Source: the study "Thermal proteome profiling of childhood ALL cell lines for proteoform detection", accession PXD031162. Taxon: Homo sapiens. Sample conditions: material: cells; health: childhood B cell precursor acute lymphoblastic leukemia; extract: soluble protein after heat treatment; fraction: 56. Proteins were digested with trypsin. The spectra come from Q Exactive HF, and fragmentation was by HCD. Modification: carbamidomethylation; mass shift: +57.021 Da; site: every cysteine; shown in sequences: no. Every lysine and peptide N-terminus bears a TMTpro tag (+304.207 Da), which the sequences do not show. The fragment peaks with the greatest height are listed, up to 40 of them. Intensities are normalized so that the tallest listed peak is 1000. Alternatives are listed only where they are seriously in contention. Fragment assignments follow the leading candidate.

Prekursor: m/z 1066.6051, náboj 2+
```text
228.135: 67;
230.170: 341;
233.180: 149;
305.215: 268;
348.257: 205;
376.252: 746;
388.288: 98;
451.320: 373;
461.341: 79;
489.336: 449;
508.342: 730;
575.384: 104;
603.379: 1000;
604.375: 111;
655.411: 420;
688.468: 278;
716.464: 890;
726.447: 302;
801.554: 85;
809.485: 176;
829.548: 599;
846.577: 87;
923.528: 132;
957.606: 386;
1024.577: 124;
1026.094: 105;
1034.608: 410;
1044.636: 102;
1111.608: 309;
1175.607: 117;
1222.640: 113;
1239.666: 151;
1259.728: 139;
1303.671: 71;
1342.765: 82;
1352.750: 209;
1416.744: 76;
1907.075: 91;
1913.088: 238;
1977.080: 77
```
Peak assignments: 228.14 -> int LN, 305.22 -> intact tag, 348.26 -> a1, 376.25 -> b1, 451.32 -> y1, 461.34 -> a2, 489.34 -> b2, 508.34 -> y2, 575.38 -> a3, 603.38 -> b3, 655.41 -> y3, 688.47 -> a4, 716.46 -> b4, 726.45 -> y4, 801.55 -> a5, 809.49 -> y5-CH4SO, 829.55 -> b5, 923.53 -> y6-CH4SO, 957.61 -> b6, 1024.58 -> y7-CH4SO, 1034.61 -> precursor-CH4SO++, 1044.64 -> b7, 1111.61 -> y8-CH4SO, 1175.61 -> y8, 1239.67 -> y9-CH4SO, 1259.73 -> b9, 1303.67 -> y9, 1342.77 -> b10-CH4SO, 1352.75 -> y10-CH4SO, 1416.74 -> y10
Proposed sequence: ALNILQSTNM[Oxidation]AFGK, 99%
Monoisotopic mass: 2131.1957 Da | Error: -0.0 ppm | Explained intensity: 87% | Cleavages seen: 12 of 13 | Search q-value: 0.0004 | Precursor neutral mass: 2131.196 Da | Stretches of unproven order: T8-N9